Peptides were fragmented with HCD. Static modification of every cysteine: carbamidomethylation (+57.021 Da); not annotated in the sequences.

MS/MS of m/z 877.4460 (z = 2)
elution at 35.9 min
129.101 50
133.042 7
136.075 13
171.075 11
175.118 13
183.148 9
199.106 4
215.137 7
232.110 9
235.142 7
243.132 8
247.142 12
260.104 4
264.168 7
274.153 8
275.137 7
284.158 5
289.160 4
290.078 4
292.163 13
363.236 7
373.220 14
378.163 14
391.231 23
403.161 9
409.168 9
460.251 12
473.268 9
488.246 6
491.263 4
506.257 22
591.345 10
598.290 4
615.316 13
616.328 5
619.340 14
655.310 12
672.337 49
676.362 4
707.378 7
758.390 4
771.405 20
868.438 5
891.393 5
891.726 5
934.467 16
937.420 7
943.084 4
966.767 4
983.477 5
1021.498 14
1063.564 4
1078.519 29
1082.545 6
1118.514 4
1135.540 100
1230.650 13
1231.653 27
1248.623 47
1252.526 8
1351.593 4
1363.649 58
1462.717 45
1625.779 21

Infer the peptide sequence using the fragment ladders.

With m/z 877.4460 and charge 2+, the precursor has a neutral mass of 1752.877 Da.

y ladder, starting at 19.018 for water plus a proton, read from the C-terminus:
y1 175.118: +156.100 = R
y2 289.160: +114.042 = N
y? 615.316: +326.156 = a gap of unknown composition
y? 672.337: +57.021 = G
y? 771.405: +99.068 = V
y? 934.467: +163.062 = Y
y? 1021.498: +87.031 = S
y? 1078.519: +57.021 = G
y? 1135.540: +57.021 = G
y? 1248.623: +113.083 = L/I
y? 1363.649: +115.026 = D
y? 1462.717: +99.068 = V
y? 1625.779: +163.062 = Y
Subtracting the last y ion from MH+: 128.11 = K

b ladder (N-terminus first), start = proton (1.007):
b2 292.163: +291.156 = tentatively K + Y, order unknown
b3 391.231: +99.068 = V
b4 506.257: +115.026 = D
b5 619.340: +113.083 = L/I
b6 676.362: +57.022 = G
b? 983.477: +307.115 = tentatively C(+57.02) + F, order unknown
b? 1082.545: +99.068 = V

The steps fix KYVDLGGSYVG<gap 326.156>NR, where a mass stands for residues that they leave open. Mass does not tell L from I, so L stands for either.

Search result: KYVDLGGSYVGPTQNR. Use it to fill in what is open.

PTQ weighs 326.159, for the gap of 326.156.
Peptide mass: 1752.879 Da (calculated).

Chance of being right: 0.99
Peak annotations: y1 175.12, y2 289.16, y5 615.32, y6 672.34, y7 771.41, y8 934.47, y9 1021.50, y10 1078.52, y11 1135.54, y12 1248.62, y13 1363.65, y14 1462.72, y15 1625.78, b2 292.16, b3 391.23, b4 506.26, b5 619.34, b6 676.36, b9 983.48, b10 1082.55, y5-17 598.29, y6-17 655.31, y11-17 1118.51, b2-18 274.15, b2-17 275.14, b3-18 373.22, b4-18 488.25, a2 264.17, a3 363.24, a5 591.35, precursor-18^2+ 868.44, int. PT 199.11, int. YVD 378.16, Imm-Y 136.08
Further peaks fit a co-eluting peptide: STYGLPAGGIQPHPQTK (2+), giving b4 409.17, y4 473.27, y6 707.38, y12 1230.65